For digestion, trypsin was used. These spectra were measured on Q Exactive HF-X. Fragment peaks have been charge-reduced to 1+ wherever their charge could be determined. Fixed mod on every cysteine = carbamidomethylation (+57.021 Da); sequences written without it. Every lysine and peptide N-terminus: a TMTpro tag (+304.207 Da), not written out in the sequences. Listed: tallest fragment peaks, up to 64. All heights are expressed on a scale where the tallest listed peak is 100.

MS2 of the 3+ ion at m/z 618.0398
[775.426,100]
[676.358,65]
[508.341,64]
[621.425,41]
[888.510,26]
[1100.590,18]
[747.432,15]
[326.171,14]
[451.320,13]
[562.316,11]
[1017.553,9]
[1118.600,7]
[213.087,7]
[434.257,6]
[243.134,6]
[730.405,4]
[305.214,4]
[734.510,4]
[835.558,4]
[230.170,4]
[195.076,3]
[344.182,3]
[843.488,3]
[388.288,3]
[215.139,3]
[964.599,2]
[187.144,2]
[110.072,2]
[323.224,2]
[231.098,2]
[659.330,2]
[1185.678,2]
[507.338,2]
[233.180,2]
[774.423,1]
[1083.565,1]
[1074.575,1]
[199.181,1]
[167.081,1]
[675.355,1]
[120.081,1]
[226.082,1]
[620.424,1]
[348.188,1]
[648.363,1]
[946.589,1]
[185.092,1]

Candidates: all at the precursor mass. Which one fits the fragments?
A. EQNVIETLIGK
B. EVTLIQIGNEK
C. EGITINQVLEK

Chosen: A (EQNVIETLIGK).

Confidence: 99%
Fragment ions:
* 451.320 = y1
* 508.341 = y2
* 621.425 = y3
* 734.510 = y4
* 835.558 = y5
* 964.599 = y6
* 434.257 = b1
* 562.316 = b2
* 676.358 = b3
* 775.426 = b4
* 888.510 = b5
* 1017.553 = b6
* 1118.600 = b7
* 946.589 = y6-H2O
* 659.330 = b3-NH3
* 1100.590 = b7-H2O
* 648.363 = a3
* 747.432 = a4
* 187.144 = TL-CO internal
* 213.087 = ET-H2O internal
* 215.139 = TL internal
* 231.098 = ET internal
* 243.134 = IE internal
* 326.171 = IET-H2O internal
* 344.182 = IET internal
* 305.214 = tag ion